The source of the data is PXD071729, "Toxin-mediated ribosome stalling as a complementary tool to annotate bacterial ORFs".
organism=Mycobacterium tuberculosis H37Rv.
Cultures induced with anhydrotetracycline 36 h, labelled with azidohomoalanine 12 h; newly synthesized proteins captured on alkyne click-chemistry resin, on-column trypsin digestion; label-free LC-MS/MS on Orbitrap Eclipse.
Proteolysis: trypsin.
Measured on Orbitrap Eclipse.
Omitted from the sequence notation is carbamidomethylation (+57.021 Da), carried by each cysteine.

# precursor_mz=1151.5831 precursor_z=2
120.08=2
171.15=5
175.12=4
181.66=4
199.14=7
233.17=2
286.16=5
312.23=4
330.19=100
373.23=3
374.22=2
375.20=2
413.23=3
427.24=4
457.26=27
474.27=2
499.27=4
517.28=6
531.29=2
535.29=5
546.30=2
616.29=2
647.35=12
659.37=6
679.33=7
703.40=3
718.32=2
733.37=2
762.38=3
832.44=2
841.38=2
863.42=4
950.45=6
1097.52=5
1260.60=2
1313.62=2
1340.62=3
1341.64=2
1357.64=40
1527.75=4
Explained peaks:
mz,ion
175.12,y1 +R
374.22,y3 +AQ
546.30,y5 +TA
647.35,y6 +T
762.38,y7 +D
863.42,y8 +T
950.45,y9 +S
1097.52,y10 +F
1260.60,y11 +Y
1357.64,y12 +P
679.33,y12++
1527.75,y14 +GL
199.14,b2 +VV
312.23,b3 +I
832.44,b9
427.24,y4-H2O
1340.62,y12-NH3
171.15,a2
120.08,imm F
Proposed peptides:
1. VVIFGAGMGLPYFSTDTTAAQR - 0.99
Mods: none | Formula: C104H160N26O31S | Theoretical neutral mass: 2301.1464 Da | Precursor mass error: +2.3 ppm | Protein's organism: Mycobacterium tuberculosis | Measured neutral mass: 2301.152 Da | Residues whose order the peaks leave open: F4-M8, T18-A19, A20-Q21